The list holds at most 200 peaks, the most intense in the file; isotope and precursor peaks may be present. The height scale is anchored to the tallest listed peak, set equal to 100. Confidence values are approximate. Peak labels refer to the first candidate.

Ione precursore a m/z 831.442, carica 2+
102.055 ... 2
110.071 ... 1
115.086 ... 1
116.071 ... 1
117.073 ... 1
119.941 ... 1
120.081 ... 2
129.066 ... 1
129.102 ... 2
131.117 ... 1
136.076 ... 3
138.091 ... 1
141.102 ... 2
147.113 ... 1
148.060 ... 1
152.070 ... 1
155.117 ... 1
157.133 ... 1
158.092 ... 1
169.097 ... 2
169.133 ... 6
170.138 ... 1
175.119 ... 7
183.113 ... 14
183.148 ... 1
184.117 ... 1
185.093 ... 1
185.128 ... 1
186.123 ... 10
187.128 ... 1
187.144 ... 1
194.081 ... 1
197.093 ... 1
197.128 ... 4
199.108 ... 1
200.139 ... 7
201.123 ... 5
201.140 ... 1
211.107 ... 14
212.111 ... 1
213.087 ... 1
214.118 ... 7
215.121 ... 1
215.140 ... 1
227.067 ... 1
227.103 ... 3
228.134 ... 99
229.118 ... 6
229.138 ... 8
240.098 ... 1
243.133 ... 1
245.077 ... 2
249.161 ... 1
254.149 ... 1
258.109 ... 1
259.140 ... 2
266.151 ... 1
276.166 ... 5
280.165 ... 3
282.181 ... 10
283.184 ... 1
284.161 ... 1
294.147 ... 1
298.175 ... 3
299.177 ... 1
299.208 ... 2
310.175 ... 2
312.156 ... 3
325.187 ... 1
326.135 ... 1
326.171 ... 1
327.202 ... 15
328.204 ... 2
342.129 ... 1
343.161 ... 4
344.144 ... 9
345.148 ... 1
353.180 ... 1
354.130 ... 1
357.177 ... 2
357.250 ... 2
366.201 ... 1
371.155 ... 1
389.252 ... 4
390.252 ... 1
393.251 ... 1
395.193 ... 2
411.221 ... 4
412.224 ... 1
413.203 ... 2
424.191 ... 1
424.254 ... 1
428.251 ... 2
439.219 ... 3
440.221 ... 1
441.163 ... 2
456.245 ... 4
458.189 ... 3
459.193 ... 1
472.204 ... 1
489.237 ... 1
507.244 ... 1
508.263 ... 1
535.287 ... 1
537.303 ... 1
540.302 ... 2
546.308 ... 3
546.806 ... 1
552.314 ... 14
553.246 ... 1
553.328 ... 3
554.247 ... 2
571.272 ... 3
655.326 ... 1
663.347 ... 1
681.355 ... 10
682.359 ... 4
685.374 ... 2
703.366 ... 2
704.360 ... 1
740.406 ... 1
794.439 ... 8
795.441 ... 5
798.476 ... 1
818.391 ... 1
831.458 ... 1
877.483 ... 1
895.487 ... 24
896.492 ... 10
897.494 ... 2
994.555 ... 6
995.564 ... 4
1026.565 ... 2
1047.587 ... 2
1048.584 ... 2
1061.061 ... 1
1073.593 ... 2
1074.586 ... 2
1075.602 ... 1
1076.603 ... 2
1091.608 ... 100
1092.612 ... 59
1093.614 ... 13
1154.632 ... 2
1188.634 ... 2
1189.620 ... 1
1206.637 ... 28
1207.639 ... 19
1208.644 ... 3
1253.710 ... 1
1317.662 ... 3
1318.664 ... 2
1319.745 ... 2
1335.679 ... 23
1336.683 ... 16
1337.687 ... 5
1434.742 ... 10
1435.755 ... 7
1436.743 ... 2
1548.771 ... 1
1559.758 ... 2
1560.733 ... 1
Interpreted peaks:
y1	175.12
y2	276.17
y3	389.25
y4	552.31
y5	681.36
y6	794.44
y7	895.49
y8	994.56
y9	1091.61
y9++	546.31
y10	1206.64
y11	1335.68
y12	1434.74
b2	228.13
b3	327.20
b4	456.25
b5	571.27
y1-NH3	158.09
y2-NH3	259.14
y4-NH3	535.29
y5-H2O	663.35
y7-H2O	877.48
y9-H2O	1073.59
y9-NH3	1074.59
y9-H2O++	537.30
y10-H2O	1188.63
y11-H2O	1317.66
b2-NH3	211.11
b3-NH3	310.18
b4-NH3	439.22
b5-NH3	554.25
a2	200.14
a3	299.21
a4	428.25
internal-PV-CO	169.13
internal-VT-H2O	183.11
internal-DP-CO	185.09
internal-NV-CO	186.12
internal-TL-CO	187.14
internal-PV	197.13
internal-VT	201.12
internal-DP	213.09
internal-NV	214.12
internal-TL	215.14
internal-ED-H2O	227.07
internal-VE	229.12
internal-LE	243.13
internal-ED	245.08
internal-PVT-H2O	280.17
internal-PVT	298.18
internal-DPV	312.16
internal-VED-H2O	326.14
internal-EDP	342.13
internal-NVE	343.16
internal-VED	344.14
internal-DPVT	413.20
internal-NVED	458.19
internal-TLEY	507.24
internal-PVTLE	540.30
internal-PVTLEY	703.37
imm. E	102.06
imm. Y	136.08
internal-PV-CO isotope	170.14
internal-VT-H2O isotope	184.12
internal-NV-CO isotope	187.13
a2 isotope	201.14
b2-NH3 isotope	212.11
internal-NV isotope	215.12
b2 isotope	229.14
internal-PVT isotope	299.18
b3 isotope	328.20
internal-VED isotope	345.15
y3 isotope	390.25
b4-NH3 isotope	440.22
internal-NVED isotope	459.19
y9++ isotope	546.81
y5 isotope	682.36
y6 isotope	795.44
y7 isotope	896.49
y7 2nd isotope	897.49
y8 isotope	995.56
y9 isotope	1092.61
y9 2nd isotope	1093.61
y10 isotope	1207.64
y10 2nd isotope	1208.64
y11-H2O isotope	1318.66
y11 isotope	1336.68
y11 2nd isotope	1337.69
y12 isotope	1435.76
Best match: LNVEDPVTLEYITR
Posterior probability: 99%
Calculated mass: 1660.8672 Da | Share of listed intensity explained: 88% | Cleavages seen: 12 of 13 | Protein: Proteasome subunit alpha type-7-1 (Prosalpha4, P22769) | Residues: 98-111 | Protein's organism: Drosophila melanogaster | Observed mass: 1660.869 Da | Order not shown by the fragments: L1-N2

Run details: Source species: Drosophila melanogaster. Peptides were generated by digestion with trypsin. The spectra come from Q Exactive, and fragmentation was by HCD.